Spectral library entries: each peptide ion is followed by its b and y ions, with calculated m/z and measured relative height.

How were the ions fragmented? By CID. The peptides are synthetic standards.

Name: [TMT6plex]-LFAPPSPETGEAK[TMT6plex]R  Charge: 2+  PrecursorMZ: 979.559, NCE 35
343.25	18	b1
490.32	42	b2
532.38	1	y2
558.81	2	y8^2+
561.36	58	b3
602.33	4	y9^2+
603.41	11	y3
650.86	3	y10^2+
658.41	3	b4
699.38	55	y11^2+
734.90	9	y12^2+
789.48	3	y5
808.44	8	y13^2+
842.50	8	b6
890.53	15	y6
892.50	5	b13^2+
1068.59	7	b8
1116.62	13	y8
1169.64	1	b9
1203.65	9	y9
1300.71	14	y10
1355.70	4	b11
1397.76	100	y11
1468.80	14	y12
1615.86	12	y13
1784.00	4	b13

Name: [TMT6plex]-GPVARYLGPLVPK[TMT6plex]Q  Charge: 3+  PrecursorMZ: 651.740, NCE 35
287.19	4	b1
301.20	4	y3^2+
350.73	1	y4^2+
355.73	10	b5^2+
407.27	2	y5^2+
437.26	4	b6^2+
455.80	15	y6^2+
483.31	6	b3
484.31	3	y7^2+
493.80	9	b7^2+
504.33	7	y2
522.31	14	b8^2+
554.35	8	b4
570.84	11	b9^2+
601.39	100	y3
622.38	3	y9^2+
627.38	31	b10^2+
676.92	53	b11^2+
700.46	12	y4
710.45	2	b5
725.44	3	b12^2+
735.95	2	y11^2+
785.49	1	y12^2+
813.54	3	y5
834.01	24	y13^2+
904.07	9	b13^2+
910.59	9	y6
967.61	7	y7
986.60	3	b7
1043.62	3	b8
1080.70	2	y8
1243.76	3	y9
1253.76	4	b10
1352.83	13	b11

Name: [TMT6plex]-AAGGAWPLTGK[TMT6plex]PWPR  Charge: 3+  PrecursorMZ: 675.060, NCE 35
229.63	2	y3^2+
272.17	7	y2
301.21	29	b1
372.24	17	b2
429.27	7	b3
456.78	12	y5^2+
458.25	2	y3
485.30	10	y6^2+
486.29	22	b4
535.82	20	y7^2+
555.30	41	y4
557.32	66	b5
640.89	78	y9^2+
733.93	22	y10^2+
734.94	100	b11^2+
743.40	73	b6
769.45	5	y11^2+
783.46	2	b12^2+
797.96	12	y12^2+
826.47	39	y13^2+
840.46	2	b7
861.99	90	y14^2+
876.50	32	b13^2+
912.56	7	y5
925.03	27	b14^2+
953.54	7	b8
969.58	15	y6
1054.59	5	b9
1070.63	17	y7
1183.71	7	y8
1280.77	22	y9

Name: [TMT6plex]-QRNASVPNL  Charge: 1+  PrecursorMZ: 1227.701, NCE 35
358.23	7	b1
514.33	30	b2
600.34	9	y6
628.37	23	b3
699.41	16	b4
786.44	30	b5
870.48	23	y8
885.51	93	b6
982.56	9	b7
1096.61	100	b8

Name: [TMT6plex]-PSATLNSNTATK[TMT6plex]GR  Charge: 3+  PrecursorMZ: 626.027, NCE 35
232.14	2	y2
295.20	4	y3^2+
327.22	4	b1
345.73	8	y4^2+
381.25	9	y5^2+
414.26	13	b2
431.77	19	y6^2+
485.29	17	b3
488.79	9	y7^2+
532.31	21	y8^2+
586.34	55	b4
589.40	34	y3
645.87	8	y10^2+
690.45	15	y4
696.39	23	y11^2+
699.42	32	b5
731.91	23	y12^2+
761.48	21	y5
775.43	38	y13^2+
813.47	25	b6
822.97	17	b12^2+
851.48	100	b13^2+
862.53	34	y6
900.50	11	b7
976.57	13	y7
1014.54	6	b8
1063.61	8	y8
1115.59	4	b9
1177.65	9	y9
1186.63	2	b10
1290.73	4	y10
1391.78	2	y11

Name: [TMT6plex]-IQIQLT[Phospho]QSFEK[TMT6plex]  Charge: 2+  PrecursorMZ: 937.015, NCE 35
343.25	35	b1
376.28	78	y1
434.24	2	y5^2+
471.31	46	b2
505.32	19	y2
524.75	3	y6^2+
581.29	4	y7^2+
584.40	43	b3
645.32	20	y8^2+
652.39	26	y3
701.86	11	y9^2+
712.46	57	b4
739.42	62	y4
765.89	10	y10^2+
825.54	66	b5
867.48	100	y5
1006.55	2	b6
1048.49	12	y6
1134.61	7	b7
1161.58	14	y7
1221.64	1	b8
1289.63	3	y8
1368.71	1	b9
1402.72	10	y9
1497.76	25	b10
1530.78	6	y10

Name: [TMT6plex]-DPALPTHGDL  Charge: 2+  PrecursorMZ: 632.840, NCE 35
345.20	64	b1
376.70	2	y7^2+
441.21	42	y4
442.25	12	b2
481.27	45	b7^2+
509.78	61	b8^2+
513.29	23	b3
542.26	8	y5
567.29	100	b9^2+
626.37	100	b4
639.31	27	y6
723.42	4	b5
752.39	8	y7
823.43	1	y8
824.47	57	b6
920.48	49	y9
961.53	4	b7

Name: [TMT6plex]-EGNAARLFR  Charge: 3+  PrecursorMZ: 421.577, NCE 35
175.12	38	y1
296.19	3	y4^2+
322.19	27	y2
331.71	11	y5^2+
359.21	20	b1
367.23	11	y6^2+
414.73	35	b6^2+
435.27	49	y3
452.76	48	y8^2+
471.27	33	b7^2+
530.28	100	b3
544.81	79	b8^2+
591.37	2	y4
601.31	52	b4
662.41	1	y5
672.35	12	b5

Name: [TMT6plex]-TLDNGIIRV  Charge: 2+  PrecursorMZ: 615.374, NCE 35
274.19	1	y2
331.22	6	b1
387.27	1	y3
444.30	5	b2
500.36	1	y4
556.83	25	b8^2+
557.38	22	y5
559.33	100	b3
671.42	95	y6
673.37	4	b4
730.39	11	b5
786.45	5	y7
843.48	22	b6
899.53	8	y8
956.56	11	b7

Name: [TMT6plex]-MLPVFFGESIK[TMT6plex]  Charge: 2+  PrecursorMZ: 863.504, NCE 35
361.21	40	b1
376.28	16	y1
474.29	55	b2
489.36	6	y2
571.35	3	b3
576.39	20	y3
626.86	2	y9^2+
670.42	15	b4
683.40	4	y10^2+
705.43	4	y4
762.46	24	y5
817.48	16	b5
909.52	19	y6
964.55	12	b6
1021.57	3	b7
1056.59	22	y7
1150.62	12	b8
1155.66	5	y8
1237.65	5	b9
1252.71	100	y9
1350.73	4	b10
1365.80	16	y10

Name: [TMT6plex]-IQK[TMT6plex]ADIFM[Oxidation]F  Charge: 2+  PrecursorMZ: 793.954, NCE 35
313.12	2	y2
343.25	4	b1
450.31	3	b4^2+
460.19	2	y3
471.31	3	b2
507.82	100	b5^2+
564.36	25	b6^2+
573.27	1	y4
637.90	48	b7^2+
688.30	7	y5
711.41	25	b8^2+
828.57	2	b3
899.61	2	b4
1014.63	9	b5
1116.60	2	y7
1127.72	7	b6
1244.65	3	y8
1274.79	4	b7

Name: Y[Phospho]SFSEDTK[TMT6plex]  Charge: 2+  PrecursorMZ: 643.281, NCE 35
331.07	11	b2
361.20	2	y4^2+
376.28	50	y1
477.32	44	y2
478.14	69	b3
521.77	4	y7^2+
565.17	24	b4
592.35	100	y3
694.21	20	b5
721.39	47	y4
808.42	78	y5
809.24	46	b6
910.29	21	b7
955.49	10	y6

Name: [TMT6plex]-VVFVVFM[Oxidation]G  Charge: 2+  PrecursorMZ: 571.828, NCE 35
223.07	23	y2
329.24	5	b1
370.14	67	y3
428.31	13	b2
469.21	36	y4
674.44	54	b4
715.35	5	y6
773.51	100	b5
920.58	49	b6

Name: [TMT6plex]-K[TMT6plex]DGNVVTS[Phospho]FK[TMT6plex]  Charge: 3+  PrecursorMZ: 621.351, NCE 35
294.22	3	b1^2+
351.73	68	b2^2+
376.28	14	y1
380.24	3	b3^2+
396.20	1	y4^2+
437.26	31	b4^2+
486.80	62	b5^2+
523.34	37	y2
536.33	100	b6^2+
552.29	2	y7^2+
580.80	1	y8^2+
587.43	26	b1
638.31	1	y9^2+
670.35	2	b8^2+
690.34	4	y3
702.46	2	b2
759.48	3	b3
791.39	5	y4
873.52	2	b4
890.46	4	y5
972.59	3	b5
989.53	1	y6
1071.66	4	b6
1160.59	8	y8